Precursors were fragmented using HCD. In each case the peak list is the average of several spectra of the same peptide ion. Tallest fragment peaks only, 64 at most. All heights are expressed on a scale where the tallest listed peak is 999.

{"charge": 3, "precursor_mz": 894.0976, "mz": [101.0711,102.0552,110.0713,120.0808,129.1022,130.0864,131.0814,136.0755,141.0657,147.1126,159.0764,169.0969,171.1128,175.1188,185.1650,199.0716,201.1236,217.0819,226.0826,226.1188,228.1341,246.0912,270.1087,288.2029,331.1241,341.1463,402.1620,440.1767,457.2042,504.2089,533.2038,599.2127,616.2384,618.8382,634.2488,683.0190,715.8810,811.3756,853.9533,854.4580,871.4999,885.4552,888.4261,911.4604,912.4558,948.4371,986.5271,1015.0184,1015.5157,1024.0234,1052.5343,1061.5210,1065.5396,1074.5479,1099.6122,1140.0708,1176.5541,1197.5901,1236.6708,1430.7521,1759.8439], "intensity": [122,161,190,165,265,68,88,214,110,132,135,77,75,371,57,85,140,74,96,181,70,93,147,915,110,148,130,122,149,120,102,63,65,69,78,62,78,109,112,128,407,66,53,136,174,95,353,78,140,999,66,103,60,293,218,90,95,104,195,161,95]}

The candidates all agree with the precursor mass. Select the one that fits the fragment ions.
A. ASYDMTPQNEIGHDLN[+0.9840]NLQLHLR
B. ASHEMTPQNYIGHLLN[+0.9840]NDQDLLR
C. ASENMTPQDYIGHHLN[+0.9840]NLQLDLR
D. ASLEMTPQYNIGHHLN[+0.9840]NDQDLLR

Choose C, ASENMTPQDYIGHHLN[+0.9840]NLQLDLR. The counts of b and y ions that match are 7 for A, 3 for B, 18 for C and 3 for D.

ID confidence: confident, 98%
Fragment matches: 101.0711 (Q immonium) | 102.0552 (E immonium) | 110.0713 (H immonium) | 131.0814 (a2) | 136.0755 (Y immonium) | 141.0657 (b2-H2O) | 159.0764 (b2) | 171.1128 (IG internal) | 175.1188 (y1) | 199.0716 (SE-H2O internal) | 217.0819 (SE internal) | 226.1188 (PQ internal) | 228.1341 (NL internal) | 246.0912 (NM internal) | 270.1087 (b3-H2O) | 288.2029 (y2) | 331.1241 (SEN internal) | 341.1463 (PQD internal) | 402.1620 (b4) | 504.2089 (PQDY internal) | 533.2038 (b5) | 616.2384 (b6-H2O) | 618.8382 (y10²⁺) | 634.2488 (b6) | 715.8810 (y12²⁺) | 853.9533 (y14²⁺) | 854.4580 (y14²⁺ 13C) | 871.4999 (y7) | 888.4261 (precursor-NH3³⁺) | 911.4604 (y15²⁺) | 986.5271 (y8) | 1015.0184 (y17-H2O²⁺) | 1015.5157 (y17-NH3²⁺) | 1024.0234 (y17²⁺) | 1065.5396 (y18-H2O²⁺) | 1074.5479 (y18²⁺) | 1099.6122 (y9) | 1140.0708 (y19²⁺) | 1236.6708 (y10) | 1430.7521 (y12)